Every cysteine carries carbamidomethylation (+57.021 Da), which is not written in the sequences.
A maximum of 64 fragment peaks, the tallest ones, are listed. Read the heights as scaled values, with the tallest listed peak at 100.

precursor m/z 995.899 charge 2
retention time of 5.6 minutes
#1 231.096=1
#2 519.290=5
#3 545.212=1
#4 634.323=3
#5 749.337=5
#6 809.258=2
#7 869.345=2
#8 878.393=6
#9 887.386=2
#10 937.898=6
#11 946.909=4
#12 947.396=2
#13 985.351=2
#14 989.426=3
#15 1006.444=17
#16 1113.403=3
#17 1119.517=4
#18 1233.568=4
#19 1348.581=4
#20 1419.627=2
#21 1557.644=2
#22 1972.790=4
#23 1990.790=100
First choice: TES[+79.9663]SSADNIQEDDGSSLR
Probability: 40%
Runners-up: TESS[+79.9663]SADNIQEDDGSSLR [35%]; TESSS[+79.9663]ADNIQEDDGSSLR [20%]
Observed mass: 1989.783 Da
Ions assigned, assuming the first: 519.290: y_5, 634.323: y_6, 749.337: y_7, 878.393: y_8, 1006.444: y_9, 1119.517: y_10, 1233.568: y_11, 1348.581: y_12, 1419.627: y_13, 231.096: b_2, 985.351: b_9, 1113.403: b_10, 989.426: y_9-NH3, 545.212: b_6-H3PO4, 887.386: b_9-H3PO4, 946.909: precursor-H3PO4^2, 1990.790: precursor

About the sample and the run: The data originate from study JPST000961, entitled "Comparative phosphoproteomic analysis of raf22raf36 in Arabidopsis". Species of origin: Arabidopsis thaliana. The study examines how the Raf-like kinases Raf36 and Raf22, which act downstream of SnRK2 kinases, shape abscisic acid (ABA) signalling in Arabidopsis. Phosphoproteomes of wild-type and raf22raf36-1 double mutant plants were compared to find proteins phosphorylated downstream of these kinases. Digest: trypsin. Note that the instrument was TripleTOF 5600.